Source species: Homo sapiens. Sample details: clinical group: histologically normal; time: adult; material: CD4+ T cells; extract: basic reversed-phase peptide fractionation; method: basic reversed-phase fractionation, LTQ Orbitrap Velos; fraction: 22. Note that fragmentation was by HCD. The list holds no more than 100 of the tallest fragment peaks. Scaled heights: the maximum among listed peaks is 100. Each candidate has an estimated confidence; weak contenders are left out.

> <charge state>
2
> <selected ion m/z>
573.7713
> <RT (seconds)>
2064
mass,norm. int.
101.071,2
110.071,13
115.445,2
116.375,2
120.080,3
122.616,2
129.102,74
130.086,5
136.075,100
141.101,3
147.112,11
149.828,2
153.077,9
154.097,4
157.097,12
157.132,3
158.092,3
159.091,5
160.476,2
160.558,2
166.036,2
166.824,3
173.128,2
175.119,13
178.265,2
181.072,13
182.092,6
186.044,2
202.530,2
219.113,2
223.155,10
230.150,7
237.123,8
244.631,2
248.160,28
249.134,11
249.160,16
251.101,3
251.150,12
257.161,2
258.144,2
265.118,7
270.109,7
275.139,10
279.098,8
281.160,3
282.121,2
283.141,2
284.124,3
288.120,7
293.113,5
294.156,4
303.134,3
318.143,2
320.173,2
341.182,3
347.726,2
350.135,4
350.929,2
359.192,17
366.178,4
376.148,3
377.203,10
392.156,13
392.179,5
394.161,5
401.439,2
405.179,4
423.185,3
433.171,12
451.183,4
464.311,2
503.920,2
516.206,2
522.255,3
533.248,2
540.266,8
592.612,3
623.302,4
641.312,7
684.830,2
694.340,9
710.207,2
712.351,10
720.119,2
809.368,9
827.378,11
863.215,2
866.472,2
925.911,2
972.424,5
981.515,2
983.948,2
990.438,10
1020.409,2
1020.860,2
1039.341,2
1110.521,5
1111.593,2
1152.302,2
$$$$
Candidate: [+43.0058]-LYDATYETK
Assignment confidence: confident, 99%
Next best: -
Mods: carbamylation on the N-terminus
Chemical formula: C51H75N11O19
Theoretical neutral mass: 1145.5241 Da
Error: +3.5 ppm
Matched intensity: 59%
Identified fragments: 147.112: y1, 248.160: y2, 377.203: y3, 540.266: y4, 641.312: y5, 712.351: y6, 827.378: y7, 990.438: y8, 157.097: b1, 130.086: y1-NH3, 230.150: y2-H2O, 359.192: y3-H2O, 522.255: y4-H2O, 623.302: y5-H2O, 694.340: y6-H2O, 809.368: y7-H2O, 972.424: y8-H2O, 129.102: a1, 237.123: internal-TY-CO, 251.101: internal-YD-CO, 265.118: internal-TY, 270.109: internal-DAT-H2O, 279.098: internal-YD, 288.120: internal-DAT, 293.113: internal-YE, 350.135: internal-YDA, 376.148: internal-TYE-H2O, 394.161: internal-TYE, 451.183: internal-YDAT, 136.075: imm(Y)